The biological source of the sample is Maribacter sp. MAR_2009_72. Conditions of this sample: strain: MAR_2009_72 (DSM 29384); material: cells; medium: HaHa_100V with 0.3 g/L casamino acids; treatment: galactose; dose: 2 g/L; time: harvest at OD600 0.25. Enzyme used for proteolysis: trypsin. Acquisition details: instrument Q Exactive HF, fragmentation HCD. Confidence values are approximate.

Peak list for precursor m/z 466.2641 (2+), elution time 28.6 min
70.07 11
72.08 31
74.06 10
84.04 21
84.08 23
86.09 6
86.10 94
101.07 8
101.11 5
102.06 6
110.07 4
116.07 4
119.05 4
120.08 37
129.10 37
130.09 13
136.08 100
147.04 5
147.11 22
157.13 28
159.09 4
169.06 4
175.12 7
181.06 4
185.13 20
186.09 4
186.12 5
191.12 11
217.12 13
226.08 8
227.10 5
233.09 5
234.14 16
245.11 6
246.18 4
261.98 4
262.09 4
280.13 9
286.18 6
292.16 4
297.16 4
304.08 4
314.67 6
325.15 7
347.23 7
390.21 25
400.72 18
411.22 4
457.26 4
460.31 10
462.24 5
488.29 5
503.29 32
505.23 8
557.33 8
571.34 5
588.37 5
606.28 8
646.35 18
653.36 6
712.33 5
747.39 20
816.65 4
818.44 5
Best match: IATE(+14.02)LTNR
Reliability: 0.45
Competing matches: LATE(+14.02)LTNR, 0.45
I/L variants: identical fragment masses.
Measured neutral mass: 930.514 Da
Marked peaks, assuming the first:
70.07 11 ?
72.08 31 ?
74.06 10 imm(T)
84.04 21 ?
84.08 23 ?
86.09 6 ?
86.10 94 imm(L/I)
101.07 8 ?
101.11 5 ?
102.06 6 ?
110.07 4 ?
116.07 4 ?
119.05 4 ?
120.08 37 ?
129.10 37 ?
130.09 13 ?
136.08 100 ?
147.04 5 ?
147.11 22 ?
157.13 28 a2
159.09 4 ?
169.06 4 ?
175.12 7 y1
181.06 4 ?
185.13 20 b2
186.09 4 ?
186.12 5 ?
191.12 11 ?
217.12 13 ?
226.08 8 ?
227.10 5 ?
233.09 5 ?
234.14 16 ?
245.11 6 ?
246.18 4 ?
261.98 4 ?
262.09 4 ?
280.13 9 ?
286.18 6 b3
292.16 4 ?
297.16 4 ?
304.08 4 ?
314.67 6 y5-18(2+)
325.15 7 ?
347.23 7 ?
390.21 25 y3
400.72 18 y7-18(2+)
411.22 4 b4-18
457.26 4 precursor-18(2+)
460.31 10 ?
462.24 5 ?
488.29 5 ?
503.29 32 y4
505.23 8 ?
557.33 8 ?
571.34 5 ?
588.37 5 ?
606.28 8 ?
646.35 18 y5
653.36 6 ?
712.33 5 ?
747.39 20 y6
816.65 4 ?
818.44 5 y7